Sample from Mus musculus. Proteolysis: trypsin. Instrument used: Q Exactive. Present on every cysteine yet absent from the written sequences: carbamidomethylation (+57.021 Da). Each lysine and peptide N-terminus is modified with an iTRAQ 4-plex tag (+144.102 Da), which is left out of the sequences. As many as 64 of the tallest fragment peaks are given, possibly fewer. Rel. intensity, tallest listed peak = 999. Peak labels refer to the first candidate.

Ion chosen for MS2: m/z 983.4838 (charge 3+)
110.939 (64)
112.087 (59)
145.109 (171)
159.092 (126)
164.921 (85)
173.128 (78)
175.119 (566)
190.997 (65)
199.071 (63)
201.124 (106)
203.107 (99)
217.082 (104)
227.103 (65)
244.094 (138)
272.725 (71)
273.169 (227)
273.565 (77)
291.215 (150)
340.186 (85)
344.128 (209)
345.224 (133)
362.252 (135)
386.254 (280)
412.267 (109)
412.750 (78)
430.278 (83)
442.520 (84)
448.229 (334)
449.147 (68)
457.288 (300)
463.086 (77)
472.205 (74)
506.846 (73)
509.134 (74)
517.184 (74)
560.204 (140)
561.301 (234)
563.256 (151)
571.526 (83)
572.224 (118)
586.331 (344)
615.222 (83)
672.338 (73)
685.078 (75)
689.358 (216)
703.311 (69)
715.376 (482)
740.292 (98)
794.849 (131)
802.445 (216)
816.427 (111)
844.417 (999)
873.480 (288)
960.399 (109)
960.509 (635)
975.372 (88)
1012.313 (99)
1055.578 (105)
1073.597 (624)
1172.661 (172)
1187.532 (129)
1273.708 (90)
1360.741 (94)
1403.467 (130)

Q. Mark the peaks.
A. 175.119 y1 +R, 345.224 y3 +VA, 561.301 y5 +SE, 689.358 y6 +Q, 802.445 y7 +I, 873.480 y8 +A, 960.509 y9 +S, 1073.597 y10 +L, 1172.661 y11 +V, 1273.708 y12 +T, 1360.741 y13 +S, 273.169 b1 +Q, 386.254 b2 +L, 457.288 b3 +A, 586.331 b4 +E, 715.376 b5 +E, 844.417 b6 +E, 1187.532 b9 +PMD, 672.338 y6-NH3, 1055.578 y10-H2O, 816.427 a6, 173.128 int(TV-CO), 199.071 int(DT-H2O), 201.124 int(TV), 217.082 int(DT), 227.103 int(EP), 244.094 int(DQ), 344.128 int(PMD), 560.204 int(PMDTD), 112.087 imm R-NH3, 145.109 tag ion

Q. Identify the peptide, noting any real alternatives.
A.
- QLAEEEPMDTDQGSTVLSAIQSEVAR (confidence 0.99)

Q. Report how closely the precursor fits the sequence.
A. The expected m/z is 983.4807, making the error +3.2 ppm.

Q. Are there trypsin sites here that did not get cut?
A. None.